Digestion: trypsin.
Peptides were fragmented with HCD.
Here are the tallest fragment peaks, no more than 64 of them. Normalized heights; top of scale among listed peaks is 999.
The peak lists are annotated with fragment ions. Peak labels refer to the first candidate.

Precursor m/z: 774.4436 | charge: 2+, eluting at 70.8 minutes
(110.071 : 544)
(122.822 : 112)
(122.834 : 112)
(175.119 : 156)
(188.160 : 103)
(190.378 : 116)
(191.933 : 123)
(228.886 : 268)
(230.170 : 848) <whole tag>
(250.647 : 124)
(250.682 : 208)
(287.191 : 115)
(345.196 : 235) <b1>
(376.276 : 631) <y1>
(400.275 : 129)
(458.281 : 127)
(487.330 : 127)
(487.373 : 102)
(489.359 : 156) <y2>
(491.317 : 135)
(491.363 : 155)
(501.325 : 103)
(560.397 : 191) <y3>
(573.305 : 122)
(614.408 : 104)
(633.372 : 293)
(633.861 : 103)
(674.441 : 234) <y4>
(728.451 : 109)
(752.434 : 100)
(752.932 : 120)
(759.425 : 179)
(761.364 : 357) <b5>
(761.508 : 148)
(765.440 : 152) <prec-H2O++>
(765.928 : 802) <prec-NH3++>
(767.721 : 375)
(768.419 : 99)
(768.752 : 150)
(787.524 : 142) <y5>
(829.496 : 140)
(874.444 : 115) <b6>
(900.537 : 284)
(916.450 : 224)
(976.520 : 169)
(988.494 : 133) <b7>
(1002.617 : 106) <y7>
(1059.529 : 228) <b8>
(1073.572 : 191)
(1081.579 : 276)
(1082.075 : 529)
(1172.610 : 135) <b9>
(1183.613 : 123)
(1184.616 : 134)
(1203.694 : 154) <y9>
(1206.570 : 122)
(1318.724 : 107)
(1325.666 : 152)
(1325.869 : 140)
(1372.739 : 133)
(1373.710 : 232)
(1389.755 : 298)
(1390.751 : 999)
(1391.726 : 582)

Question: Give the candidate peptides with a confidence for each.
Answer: {"[TMT6plex]-DNSTNINALK[TMT6plex]": "very high"}
Another precursor seems to contribute: [TMT6plex]-GITINTAHVEYETEK[TMT6plex]R (3+, m/z 773.76): y1 175.119, b2 400.275, b3 501.325, b4 614.408, b5 728.451, b6 829.496, b7 900.537, y7 1183.613